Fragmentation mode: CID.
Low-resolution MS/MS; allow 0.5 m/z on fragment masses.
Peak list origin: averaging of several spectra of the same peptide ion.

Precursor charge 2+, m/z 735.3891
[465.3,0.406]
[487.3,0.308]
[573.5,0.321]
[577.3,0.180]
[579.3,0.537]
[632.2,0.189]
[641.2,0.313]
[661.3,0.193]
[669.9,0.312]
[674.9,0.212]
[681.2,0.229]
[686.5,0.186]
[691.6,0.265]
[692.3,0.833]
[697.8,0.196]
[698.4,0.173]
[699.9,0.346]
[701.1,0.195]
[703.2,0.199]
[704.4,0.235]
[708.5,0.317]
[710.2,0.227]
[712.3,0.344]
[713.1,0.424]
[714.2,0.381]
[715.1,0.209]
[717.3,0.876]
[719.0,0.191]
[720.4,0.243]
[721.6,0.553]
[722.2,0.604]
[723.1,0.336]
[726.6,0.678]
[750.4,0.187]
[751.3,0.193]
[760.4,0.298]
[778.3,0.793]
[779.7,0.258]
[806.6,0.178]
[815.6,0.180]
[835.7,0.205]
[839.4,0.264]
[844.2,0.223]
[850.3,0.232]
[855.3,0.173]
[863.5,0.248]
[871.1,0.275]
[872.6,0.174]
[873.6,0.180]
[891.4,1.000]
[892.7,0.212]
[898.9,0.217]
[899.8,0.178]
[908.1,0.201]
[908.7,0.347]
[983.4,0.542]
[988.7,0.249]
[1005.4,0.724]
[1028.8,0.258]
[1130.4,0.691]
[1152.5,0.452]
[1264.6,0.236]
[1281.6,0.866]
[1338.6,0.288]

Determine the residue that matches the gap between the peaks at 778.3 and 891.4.
The interval measures 113.1 and matches leucine or isoleucine (L/I), residue mass 113.1.

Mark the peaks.
465.3 y4
487.3 b4
579.3 y5
692.3 y6
726.6 precursor-H2O++
760.4 b7-H2O
778.3 b7
839.4 y7
891.4 b8
983.4 y9
1005.4 b9
1130.4 y10
1152.5 b10
1264.6 b11-NH3
1281.6 b11
1338.6 b12

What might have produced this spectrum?
ILLM[Oxidation]SGFLNFEGI
Estimated probability: 99%